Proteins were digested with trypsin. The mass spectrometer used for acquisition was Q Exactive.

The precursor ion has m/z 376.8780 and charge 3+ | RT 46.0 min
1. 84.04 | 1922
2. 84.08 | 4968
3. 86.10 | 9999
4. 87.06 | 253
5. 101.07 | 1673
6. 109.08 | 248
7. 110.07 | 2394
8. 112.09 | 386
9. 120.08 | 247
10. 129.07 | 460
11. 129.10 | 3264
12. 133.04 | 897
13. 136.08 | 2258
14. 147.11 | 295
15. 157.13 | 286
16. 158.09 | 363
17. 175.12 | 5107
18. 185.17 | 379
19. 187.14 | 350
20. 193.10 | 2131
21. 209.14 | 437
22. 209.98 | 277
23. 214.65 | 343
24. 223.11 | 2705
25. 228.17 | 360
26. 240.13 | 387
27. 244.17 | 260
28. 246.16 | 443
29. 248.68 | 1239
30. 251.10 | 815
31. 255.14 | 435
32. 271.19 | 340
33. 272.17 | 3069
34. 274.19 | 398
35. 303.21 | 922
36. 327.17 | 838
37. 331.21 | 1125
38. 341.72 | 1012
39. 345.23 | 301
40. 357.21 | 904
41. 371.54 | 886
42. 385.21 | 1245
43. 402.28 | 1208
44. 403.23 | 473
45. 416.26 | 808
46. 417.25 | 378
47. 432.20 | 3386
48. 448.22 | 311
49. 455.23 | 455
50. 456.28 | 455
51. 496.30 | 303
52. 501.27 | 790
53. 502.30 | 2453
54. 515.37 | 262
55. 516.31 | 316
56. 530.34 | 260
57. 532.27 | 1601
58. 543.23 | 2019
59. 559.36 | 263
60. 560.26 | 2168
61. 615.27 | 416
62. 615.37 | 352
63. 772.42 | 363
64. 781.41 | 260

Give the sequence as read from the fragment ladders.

Given a precursor m/z of 376.8780 and a charge of 3+, the neutral mass equals 1127.612 Da.

y ladder, read from the C-terminal end, beginning with water plus a proton (19.018):
y1 175.12: +156.10 = R
y2 272.17: +97.05 = P
y3 432.20: +160.03 = C(+57.02)
y4 560.26: +128.06 = Q
y6 772.42: +212.16 = a gap, perhaps L/I + V
Final y -> MH+: 356.20 = a stretch of undetermined residues

Here is the b series, read from the N-terminus and starting from a proton (1.007):
b2 228.17: +227.16 = a gap, perhaps K + V
b3 357.21: +129.04 = E
b4 456.28: +99.07 = V

Between the cleavages of b 456.28 and y 560.26, by the precursor mass: 113.09 = L/I

Putting the steps together: (227.16 Da)EVLQC[+57.0215]PR. This is not a full sequence. Mass does not tell L from I, so L stands for either.

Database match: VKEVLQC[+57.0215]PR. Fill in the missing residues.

- VK: calculated 227.163, observed 227.16
The peptide's calculated mass is 1127.612 Da.

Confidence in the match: 99%
Marked peaks: 86.10 L/I immonium, 175.12 y1+, 84.08 K-NH3 immonium, 432.20 y3+, 272.17 y2+, 560.26 y4+, 543.23 y4-NH3+, 84.04 E-H2O immonium, 101.07 Q immonium, 357.21 b3+, 133.04 C(cam) immonium, 456.28 b4+, 255.14 y2-NH3+, 112.09 R-NH3 immonium, 158.09 y1-NH3+, 772.42 y6+, 228.17 b2+